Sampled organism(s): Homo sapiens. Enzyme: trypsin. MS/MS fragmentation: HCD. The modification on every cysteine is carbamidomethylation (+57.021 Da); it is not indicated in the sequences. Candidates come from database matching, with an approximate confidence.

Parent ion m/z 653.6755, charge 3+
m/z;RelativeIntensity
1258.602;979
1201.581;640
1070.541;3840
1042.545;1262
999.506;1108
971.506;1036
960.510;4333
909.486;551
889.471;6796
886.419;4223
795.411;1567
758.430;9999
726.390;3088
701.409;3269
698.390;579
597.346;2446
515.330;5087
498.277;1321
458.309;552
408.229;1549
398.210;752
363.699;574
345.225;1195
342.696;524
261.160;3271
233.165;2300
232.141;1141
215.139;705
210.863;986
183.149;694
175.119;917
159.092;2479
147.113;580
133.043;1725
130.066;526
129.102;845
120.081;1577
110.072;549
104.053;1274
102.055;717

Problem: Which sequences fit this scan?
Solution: RLGNGVQ(deam)CLAMGWGLLGR - confident

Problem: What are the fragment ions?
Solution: 104.05 is imm(M) | 133.04 is imm(C(cam)) | 159.09 is imm(W) | 175.12 is y1 | 232.14 is y2 | 342.70 is y6-NH3++ | 345.23 is y3 | 363.70 is b7++ | 458.31 is y4 | 498.28 is b5 | 515.33 is y5 | 597.35 is b6 | 698.39 is a7 | 701.41 is y6 | 726.39 is b7 | 758.43 is y7 | 886.42 is b8 | 889.47 is y8 | 960.51 is y9 | 971.51 is a9 | 999.51 is b9 | 1042.55 is a10 | 1070.54 is b10 | 1201.58 is b11 | 1258.60 is b12

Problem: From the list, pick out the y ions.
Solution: y1, y2, y3, y4, y5, y6, y7, y8 and y9.

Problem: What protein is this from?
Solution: Neutrophil elastase (ELANE, P08246), residues 144 to 161.